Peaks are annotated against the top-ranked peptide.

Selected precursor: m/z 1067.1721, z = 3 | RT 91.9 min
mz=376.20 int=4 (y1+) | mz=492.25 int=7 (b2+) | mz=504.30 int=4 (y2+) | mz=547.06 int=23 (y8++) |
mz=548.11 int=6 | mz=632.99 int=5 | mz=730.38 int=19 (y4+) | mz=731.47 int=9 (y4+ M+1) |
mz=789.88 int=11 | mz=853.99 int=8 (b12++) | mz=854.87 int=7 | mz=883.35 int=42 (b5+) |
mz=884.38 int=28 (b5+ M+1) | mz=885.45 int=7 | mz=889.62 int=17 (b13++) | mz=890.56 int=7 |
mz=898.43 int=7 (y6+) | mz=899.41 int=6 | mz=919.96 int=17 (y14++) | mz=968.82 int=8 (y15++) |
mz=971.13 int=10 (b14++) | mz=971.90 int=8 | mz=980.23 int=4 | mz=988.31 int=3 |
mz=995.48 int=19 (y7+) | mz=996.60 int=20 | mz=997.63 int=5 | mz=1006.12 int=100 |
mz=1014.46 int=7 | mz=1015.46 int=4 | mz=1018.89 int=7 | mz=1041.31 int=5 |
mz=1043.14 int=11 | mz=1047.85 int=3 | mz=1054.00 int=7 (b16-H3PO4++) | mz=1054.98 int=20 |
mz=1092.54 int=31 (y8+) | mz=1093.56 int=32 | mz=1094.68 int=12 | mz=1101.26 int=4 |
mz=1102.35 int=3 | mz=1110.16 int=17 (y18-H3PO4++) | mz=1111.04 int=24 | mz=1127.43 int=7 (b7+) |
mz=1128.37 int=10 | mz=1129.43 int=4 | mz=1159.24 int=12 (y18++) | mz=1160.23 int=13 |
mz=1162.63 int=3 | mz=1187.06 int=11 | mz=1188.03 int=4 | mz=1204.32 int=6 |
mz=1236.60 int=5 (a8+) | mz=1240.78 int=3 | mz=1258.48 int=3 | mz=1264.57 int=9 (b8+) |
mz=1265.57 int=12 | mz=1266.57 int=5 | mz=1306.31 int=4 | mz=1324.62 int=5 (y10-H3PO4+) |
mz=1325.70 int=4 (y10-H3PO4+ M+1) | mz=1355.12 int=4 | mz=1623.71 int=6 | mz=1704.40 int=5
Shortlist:
#1 (tmt)-FDIYDPFHPTDEAYS(ph)PPPAPEQK(tmt) | 98%
Mods: a TMT 6/10/11-plex tag on the N-terminus, phosphorylation on S15 and a TMT 6/10/11-plex tag on K23 | Elemental formula: C140[13C]8H210N29[15N]2O46P | Calculated monoisotopic mass: 3198.4993 Da | Intensity explained: 44% | Bond coverage: 14 of 22 | Protein: Splicing factor, arginine/serine-rich 19 (SCAF1, Q9H7N4) | Location: 225-247 | Precursor neutral mass: 3198.494 Da

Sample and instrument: The sample analysed here came from Homo sapiens. Sample details: strain: HEK293T; material: cells; extract: phosphopeptide enrichment (Fe-NTA); fraction: 6. Proteins were subjected to digestion with trypsin. Tandem mass spectra were obtained on Orbitrap Fusion Lumos by means of CID fragmentation. Fragments were measured at unit resolution, so match them within 0.5 m/z.